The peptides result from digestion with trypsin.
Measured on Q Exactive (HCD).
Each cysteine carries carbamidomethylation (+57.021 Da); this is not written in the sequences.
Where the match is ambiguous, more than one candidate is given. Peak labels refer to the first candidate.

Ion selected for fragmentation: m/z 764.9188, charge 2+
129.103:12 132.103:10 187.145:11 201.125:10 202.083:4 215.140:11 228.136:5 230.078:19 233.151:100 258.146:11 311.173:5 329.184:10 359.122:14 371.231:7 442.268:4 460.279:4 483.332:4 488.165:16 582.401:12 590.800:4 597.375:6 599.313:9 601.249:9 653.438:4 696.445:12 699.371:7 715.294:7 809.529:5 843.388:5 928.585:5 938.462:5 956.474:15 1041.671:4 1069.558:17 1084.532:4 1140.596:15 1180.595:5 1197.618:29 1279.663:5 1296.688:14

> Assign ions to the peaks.
132.103 = y1; 233.151 = y2; 460.279 = y5; 928.585 = y9; 1041.671 = y10; 230.078 = b2; 359.122 = b3; 488.165 = b4; 601.249 = b5; 715.294 = b6; 843.388 = b7; 956.474 = b8; 1069.558 = b9; 1140.596 = b10; 1197.618 = b11; 599.313 = b11²⁺; 1296.688 = b12; 699.371 = b13²⁺; 215.140 = y2-H2O; 371.231 = y4-H2O; 442.268 = y5-H2O; 938.462 = b8-H2O; 1180.595 = b11-NH3; 590.800 = b11-NH3²⁺; 1279.663 = b12-NH3; 202.083 = a2; 201.125 = int VT; 228.136 = int LN; 258.146 = int GVT; 329.184 = int AGVT

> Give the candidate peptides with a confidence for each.
NDEELNKLLAGVTI
Reliability: firm, 99%